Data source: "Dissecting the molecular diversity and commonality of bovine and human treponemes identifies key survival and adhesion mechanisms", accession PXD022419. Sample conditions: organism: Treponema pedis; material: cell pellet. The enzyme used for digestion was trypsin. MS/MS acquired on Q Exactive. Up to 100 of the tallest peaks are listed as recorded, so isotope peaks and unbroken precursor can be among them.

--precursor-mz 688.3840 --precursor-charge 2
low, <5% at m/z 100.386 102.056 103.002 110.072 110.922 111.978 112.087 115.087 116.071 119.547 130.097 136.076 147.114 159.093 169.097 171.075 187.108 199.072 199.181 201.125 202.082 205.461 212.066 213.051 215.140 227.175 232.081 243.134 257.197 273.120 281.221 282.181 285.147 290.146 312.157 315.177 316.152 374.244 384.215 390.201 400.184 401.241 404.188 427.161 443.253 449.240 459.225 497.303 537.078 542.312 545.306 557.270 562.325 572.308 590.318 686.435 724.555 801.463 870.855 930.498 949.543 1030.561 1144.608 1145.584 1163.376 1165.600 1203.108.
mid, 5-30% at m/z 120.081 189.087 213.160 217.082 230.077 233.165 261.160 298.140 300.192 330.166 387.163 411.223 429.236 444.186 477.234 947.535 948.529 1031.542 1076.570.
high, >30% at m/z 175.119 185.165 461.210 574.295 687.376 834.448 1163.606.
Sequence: LVSELFLIGNDR, confident, 99%
Modified residues: none
Calculated monoisotopic mass: 1374.7507 Da
Error: +2.0 ppm
Share of listed intensity explained: 81%
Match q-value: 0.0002
Protein: Phosphate acetyltransferase (pta, S6A3H8)
Measured neutral mass: 1374.753 Da
Residues the ladder does not order: L1-V2, F6-L7
Annotated peaks:
175.119 → y1
290.146 → y2
404.188 → y3
461.210 → y4
574.295 → y5
834.448 → y7
947.535 → y8
1076.570 → y9
1163.606 → y10
213.160 → b2
300.192 → b3
429.236 → b4
273.120 → y2-NH3
387.163 → y3-NH3
444.186 → y4-NH3
557.270 → y5-NH3
930.498 → y8-NH3
1145.584 → y10-H2O
282.181 → b3-H2O
411.223 → b4-H2O
185.165 → a2
401.241 → a4
169.097 → int(VS-H2O)
187.108 → int(VS)
189.087 → int(SE-CO)
199.072 → int(SE-H2O)
199.181 → int(LI-CO)
202.082 → int(ND-CO)
215.140 → int(EL-CO)
217.082 → int(SE)
227.175 → int(LI)
230.077 → int(ND)
233.165 → int(LF-CO)
243.134 → int(EL)
261.160 → int(LF)
298.140 → int(VSE-H2O)
312.157 → int(SEL-H2O)
316.152 → int(VSE)
330.166 → int(SEL)
374.244 → int(LFL)
390.201 → int(ELF)
400.184 → int(IGND)
477.234 → int(SELF)
102.056 → imm. E
112.087 → imm. R-NH3
120.081 → imm. F